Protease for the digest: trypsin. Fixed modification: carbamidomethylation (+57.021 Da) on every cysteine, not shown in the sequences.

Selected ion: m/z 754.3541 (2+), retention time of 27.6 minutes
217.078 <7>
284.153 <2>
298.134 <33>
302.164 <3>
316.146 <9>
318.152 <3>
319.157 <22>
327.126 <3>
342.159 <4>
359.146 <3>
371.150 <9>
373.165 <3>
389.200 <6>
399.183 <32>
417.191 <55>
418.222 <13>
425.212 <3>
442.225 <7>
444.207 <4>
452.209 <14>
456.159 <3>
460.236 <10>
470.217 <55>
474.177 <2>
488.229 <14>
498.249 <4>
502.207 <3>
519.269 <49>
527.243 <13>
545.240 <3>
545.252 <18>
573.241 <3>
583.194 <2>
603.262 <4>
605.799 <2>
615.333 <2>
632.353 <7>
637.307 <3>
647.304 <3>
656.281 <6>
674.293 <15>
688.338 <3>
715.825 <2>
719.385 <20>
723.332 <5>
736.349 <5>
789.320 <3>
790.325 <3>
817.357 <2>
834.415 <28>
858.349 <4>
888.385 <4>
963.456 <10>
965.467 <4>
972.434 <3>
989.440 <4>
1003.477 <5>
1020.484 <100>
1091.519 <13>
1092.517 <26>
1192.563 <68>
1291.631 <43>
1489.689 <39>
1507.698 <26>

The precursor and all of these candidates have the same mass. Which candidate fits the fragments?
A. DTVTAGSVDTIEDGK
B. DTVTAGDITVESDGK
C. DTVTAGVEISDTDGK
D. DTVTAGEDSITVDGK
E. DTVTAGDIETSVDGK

The answer is D. b and y ions matched in the spectrum: 11 for A, 11 for B, 11 for C, 19 for D and 13 for E.

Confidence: 99%
Fragment matches: y3 (319.16) | y4 (418.22) | y5 (519.27) | y6 (632.35) | y7 (719.39) | y8 (834.42) | y9 (963.46) | y10 (1020.48) | y11 (1091.52) | y12 (1192.56) | y13 (1291.63) | b2 (217.08) | b3 (316.15) | b4 (417.19) | b5 (488.23) | b6 (545.25) | b7 (674.29) | b8 (789.32) | b10 (989.44) | y6-NH3 (615.33) | y13-H2O 2+ (637.31) | y14-NH3 2+ (688.34) | b3-H2O (298.13) | b4-H2O (399.18) | b5-H2O (470.22) | b6-H2O (527.24) | b7-H2O (656.28) | b9-H2O (858.35) | a4 (389.20) | a5 (460.24) | prec (1507.70) | int(TVDG) (373.17)